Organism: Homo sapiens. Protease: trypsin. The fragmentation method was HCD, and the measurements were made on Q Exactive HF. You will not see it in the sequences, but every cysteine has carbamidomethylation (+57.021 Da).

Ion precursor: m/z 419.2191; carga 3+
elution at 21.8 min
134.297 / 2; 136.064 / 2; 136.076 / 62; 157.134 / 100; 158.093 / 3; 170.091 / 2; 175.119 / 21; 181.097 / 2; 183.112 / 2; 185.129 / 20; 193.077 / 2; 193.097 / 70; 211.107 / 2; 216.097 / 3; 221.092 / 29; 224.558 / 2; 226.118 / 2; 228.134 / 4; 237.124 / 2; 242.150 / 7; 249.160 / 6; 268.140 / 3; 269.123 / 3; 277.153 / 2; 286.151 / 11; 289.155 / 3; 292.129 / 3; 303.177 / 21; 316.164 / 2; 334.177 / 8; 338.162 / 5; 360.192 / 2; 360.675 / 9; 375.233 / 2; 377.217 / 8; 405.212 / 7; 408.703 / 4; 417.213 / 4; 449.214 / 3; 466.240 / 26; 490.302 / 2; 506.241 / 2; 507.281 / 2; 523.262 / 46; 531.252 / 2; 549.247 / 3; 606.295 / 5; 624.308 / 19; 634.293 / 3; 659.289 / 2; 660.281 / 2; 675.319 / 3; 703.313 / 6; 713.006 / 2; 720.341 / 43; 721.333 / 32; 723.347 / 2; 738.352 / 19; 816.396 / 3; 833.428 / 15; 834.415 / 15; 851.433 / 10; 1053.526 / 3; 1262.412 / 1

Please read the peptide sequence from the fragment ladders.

In neutral form, the 3+ precursor at m/z 419.2191 has a mass of 1254.635 Da.

y series, read from the C-terminus, beginning at water plus a proton (19.018):
y1 175.119: +156.101 = R
y2 303.177: +128.058 = Q
y3 466.240: +163.063 = Y
y4 523.262: +57.022 = G
y5 624.308: +101.046 = T
y6 738.352: +114.044 = N
y7 851.433: +113.081 = L/I
From the last y ion to the intact peptide (MH+): 404.21 = a gap, not read here

b ladder from the N-terminus, baseline proton = 1.007:
b2 185.129: +184.122 = a gap (could be A + L/I, in either order)
b3 242.150: +57.021 = G
b4 405.212: +163.062 = Y

Sequence with mass gaps: {184.122}GYLNTGYQR. Mass does not tell L from I, so L stands for either.

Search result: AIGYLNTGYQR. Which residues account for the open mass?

184.122: AI, 184.121 by calculation
Its calculated mass is 1254.636 Da, and the precursor gives 1254.635.

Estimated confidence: very high
Fragment ions: {"157.134": "a2", "193.097": "int GY-CO", "136.076": "imm. Y", "523.262": "y4", "720.341": "y6-H2O", "221.092": "int GY", "466.240": "y3", "303.177": "y2", "175.119": "y1", "185.129": "b2", "738.352": "y6", "624.308": "y5", "834.415": "y7-NH3", "833.428": "y7-H2O", "286.151": "y2-NH3", "851.433": "y7", "360.675": "y6-H2O++", "377.217": "a4", "334.177": "int IGY", "242.150": "b3", "405.212": "b4", "249.160": "int YL-CO", "606.295": "y5-H2O", "228.134": "int LN", "417.213": "y7-H2O++", "449.214": "y3-NH3", "158.093": "y1-NH3", "216.097": "int NT", "292.129": "int YQ", "506.241": "y4-NH3", "277.153": "int YL"}